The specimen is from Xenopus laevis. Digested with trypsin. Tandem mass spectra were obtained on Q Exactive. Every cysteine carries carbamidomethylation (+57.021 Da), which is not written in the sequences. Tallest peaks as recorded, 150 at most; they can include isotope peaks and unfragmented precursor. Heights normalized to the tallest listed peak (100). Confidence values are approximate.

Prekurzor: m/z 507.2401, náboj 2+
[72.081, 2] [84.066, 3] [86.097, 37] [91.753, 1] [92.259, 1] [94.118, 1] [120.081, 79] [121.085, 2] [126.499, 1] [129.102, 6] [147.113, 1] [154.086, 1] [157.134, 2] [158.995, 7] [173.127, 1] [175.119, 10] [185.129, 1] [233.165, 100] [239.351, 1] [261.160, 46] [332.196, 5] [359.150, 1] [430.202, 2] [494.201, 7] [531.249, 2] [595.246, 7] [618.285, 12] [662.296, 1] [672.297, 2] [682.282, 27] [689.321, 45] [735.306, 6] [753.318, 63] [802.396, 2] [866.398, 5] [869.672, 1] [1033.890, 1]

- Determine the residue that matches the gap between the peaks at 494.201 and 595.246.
  The two peaks differ by 101.045; this matches threonine (T), residue mass 101.048.

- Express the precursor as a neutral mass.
  That works out to 1012.466 Da: (m/z − 1.00728) × 2.

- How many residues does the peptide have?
  9 residues long.

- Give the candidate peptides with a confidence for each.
  FLASTGM(+15.99)DR
Probability: 99%

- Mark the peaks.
    86.097 imm. L/I
  120.081 imm. F
  121.085 imm. F 13C
  157.134 LA-CO internal
  175.119 y1
  185.129 LA internal
  233.165 a2
  261.160 b2
  332.196 b3
  430.202 y4-CH4SO
  494.201 y4
  531.249 y5-CH4SO
  595.246 y5
  618.285 y6-CH4SO
  682.282 y6
  689.321 y7-CH4SO
  735.306 y7-H2O
  753.318 y7
  866.398 y8

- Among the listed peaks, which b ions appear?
  b2 and b3.

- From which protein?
  Pre-mRNA-processing factor 19 (LOC108697536, A0A1L8FFG3), residues 489 to 497 (not unique: other genes encoding it, 1).